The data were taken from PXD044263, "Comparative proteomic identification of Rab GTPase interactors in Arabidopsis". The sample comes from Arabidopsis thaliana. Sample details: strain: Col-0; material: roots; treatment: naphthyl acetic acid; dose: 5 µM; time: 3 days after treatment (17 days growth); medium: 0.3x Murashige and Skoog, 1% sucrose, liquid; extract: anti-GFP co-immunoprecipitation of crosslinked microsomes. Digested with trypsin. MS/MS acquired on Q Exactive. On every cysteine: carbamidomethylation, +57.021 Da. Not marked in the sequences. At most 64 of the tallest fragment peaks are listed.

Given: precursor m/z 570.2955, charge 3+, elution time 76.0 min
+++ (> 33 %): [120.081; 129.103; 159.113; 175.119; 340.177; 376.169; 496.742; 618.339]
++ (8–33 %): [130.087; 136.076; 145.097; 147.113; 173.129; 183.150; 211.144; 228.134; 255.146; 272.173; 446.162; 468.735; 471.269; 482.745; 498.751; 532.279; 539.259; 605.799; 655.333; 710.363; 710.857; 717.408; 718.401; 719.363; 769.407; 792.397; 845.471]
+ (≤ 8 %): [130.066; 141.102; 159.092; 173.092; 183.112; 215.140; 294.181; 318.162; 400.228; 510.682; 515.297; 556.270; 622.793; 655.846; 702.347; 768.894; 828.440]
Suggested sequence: ATVQVVDLQVFAQPR plus a calcium ion in place of two protons (+37.947 Da), site not determined (prob. 90%)
Annotated peaks: immonium F 120.081, a2 145.097, b2 173.092, y1 175.119, y2-NH3 255.146, y2 272.173, y3 400.228, y4 471.269, y9++ 556.270, y10++ 605.799, y5 618.339, y11++ 655.333, y12-H2O++ 710.363, y12-NH3++ 710.857, y6 717.408, y12++ 719.363, y13++ 768.894, y7-NH3 828.440, y7 845.471